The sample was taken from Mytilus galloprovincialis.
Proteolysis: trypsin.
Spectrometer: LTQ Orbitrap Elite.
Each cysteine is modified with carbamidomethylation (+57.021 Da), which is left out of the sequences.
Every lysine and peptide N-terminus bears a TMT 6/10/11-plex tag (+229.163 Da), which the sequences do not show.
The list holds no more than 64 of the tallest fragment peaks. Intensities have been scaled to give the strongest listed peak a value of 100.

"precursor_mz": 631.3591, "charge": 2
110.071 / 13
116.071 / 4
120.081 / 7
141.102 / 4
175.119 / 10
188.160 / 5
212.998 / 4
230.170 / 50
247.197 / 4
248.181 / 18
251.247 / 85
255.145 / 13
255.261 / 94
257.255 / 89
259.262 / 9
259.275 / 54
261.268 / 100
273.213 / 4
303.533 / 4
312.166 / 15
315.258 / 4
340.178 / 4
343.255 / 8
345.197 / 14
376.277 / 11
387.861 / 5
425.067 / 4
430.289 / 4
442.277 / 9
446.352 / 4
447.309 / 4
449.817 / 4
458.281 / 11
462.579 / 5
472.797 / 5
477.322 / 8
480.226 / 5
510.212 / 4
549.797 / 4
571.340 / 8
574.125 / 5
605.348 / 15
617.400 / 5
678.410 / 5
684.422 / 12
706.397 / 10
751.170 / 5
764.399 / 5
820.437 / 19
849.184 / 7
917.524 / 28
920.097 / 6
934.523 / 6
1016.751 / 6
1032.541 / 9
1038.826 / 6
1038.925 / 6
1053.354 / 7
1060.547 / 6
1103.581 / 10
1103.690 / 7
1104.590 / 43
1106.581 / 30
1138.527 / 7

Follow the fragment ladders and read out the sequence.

The precursor has m/z 631.3591 and charge 2+, which gives a neutral mass of 1260.704 Da.

Beginning at water plus a proton (19.018), read the y ions from the C-terminus:
y1 175.119: +156.101 = R
y(n) 442.277: +267.158 = a gap, not read here
y(n) 917.524: +475.247 = a gap, not read here
Going from the last y ion to the whole peptide (MH+): 344.19 = D with the terminal +229.16

b series (read from the N-terminus; start 1.007, a proton):
b1 345.197: +344.190 = D with the terminal +229.16
b2 458.281: +113.084 = L/I
b3 605.348: +147.067 = F
b4 706.397: +101.049 = T
b5 820.437: +114.040 = N

Combined: DLFTN[gap 267.158]R. These steps give only the mass of each gap. L is written for L/I.

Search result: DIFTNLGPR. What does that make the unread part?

The gap of 267.158 is LGP, calculated 267.158.
The whole peptide comes to 1260.703 Da, against 1260.704 measured.

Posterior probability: 0.98
Peak identities: 120.081 -> immonium F; 175.119 -> y1; 230.170 -> cleaved tag; 255.145 -> y2-NH3; 312.166 -> y3-NH3; 345.197 -> b1; 430.289 -> a2; 442.277 -> y4; 458.281 -> b2; 605.348 -> b3; 706.397 -> b4; 820.437 -> b5; 917.524 -> y8